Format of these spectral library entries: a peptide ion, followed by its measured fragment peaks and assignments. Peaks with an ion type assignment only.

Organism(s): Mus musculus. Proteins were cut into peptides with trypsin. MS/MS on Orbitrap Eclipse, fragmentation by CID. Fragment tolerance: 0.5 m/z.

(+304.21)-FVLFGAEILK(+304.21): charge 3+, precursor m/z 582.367
434.86 -> 1490 (b5^2)
451.42 -> 10000 (y1)
470.32 -> 3327 (b6^2)
525.89 -> 1684 (b7-18^2)
534.88 -> 5209 (b7^2)
564.51 -> 8361 (y2)
591.43 -> 7637 (b8^2)
664.46 -> 808 (b3)
677.41 -> 624 (y3)
811.57 -> 1205 (b4)
812.38 -> 150 (b4+i)
868.48 -> 716 (b5)
939.55 -> 450 (b6)
1068.66 -> 1897 (b7)
Match confidence: very strong, 99%

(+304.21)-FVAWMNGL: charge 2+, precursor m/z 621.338
303.22 -> 576 (y3)
417.23 -> 2009 (y4-17)
434.23 -> 634 (y4)
551.43 -> 1543 (b2)
612.33 -> 10000 (precursor-18^2)
674.28 -> 285 (y6-17)
691.42 -> 277 (y6)
808.48 -> 6875 (b4)
939.49 -> 3042 (b5)
1053.56 -> 230 (b6)
Match confidence: very strong, 98%